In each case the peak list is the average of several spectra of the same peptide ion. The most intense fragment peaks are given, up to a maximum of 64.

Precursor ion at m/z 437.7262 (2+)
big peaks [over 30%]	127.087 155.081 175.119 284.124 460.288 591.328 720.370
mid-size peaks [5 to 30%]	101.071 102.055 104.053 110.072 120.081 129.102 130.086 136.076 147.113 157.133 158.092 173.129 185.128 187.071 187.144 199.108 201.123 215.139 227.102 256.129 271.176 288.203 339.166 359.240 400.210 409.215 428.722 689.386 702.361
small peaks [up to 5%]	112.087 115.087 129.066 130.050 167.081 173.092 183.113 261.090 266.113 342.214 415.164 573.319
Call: GPEMTALR
Estimated confidence: very high
Formula: C36H63N11O12S | Theoretical neutral mass: 873.4378 Da | Matched intensity: 77% | Cleavages seen: 7 of 7 | From protein: Dimethyl sulfoxide reductase DmsA (dmsA, P18775) | Organism: Escherichia coli
Annotation: y1 (175.119); y2 (288.203); y3 (359.240); y4 (460.288); y5 (591.328); y6 (720.370); y7^2+ (409.215); b2 (155.081); b3 (284.124); b4 (415.164); y1-NH3 (158.092); y2-NH3 (271.176); y3-NH3 (342.214); y5-H2O (573.319); y6-H2O (702.361); y7-H2O^2+ (400.210); b3-H2O (266.113); a2 (127.087); a3 (256.129); prec-H2O^2+ (428.722); int. AL-CO (157.133); int. TA (173.092); int. AL (185.128); int. PE-CO (199.108); int. PE (227.102); int. EM (261.090); Imm-E (102.055); Imm-M (104.053); Imm-R-NH3 (112.087)

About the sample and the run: The sample was prepared from Escherichia coli. These are HCD spectra.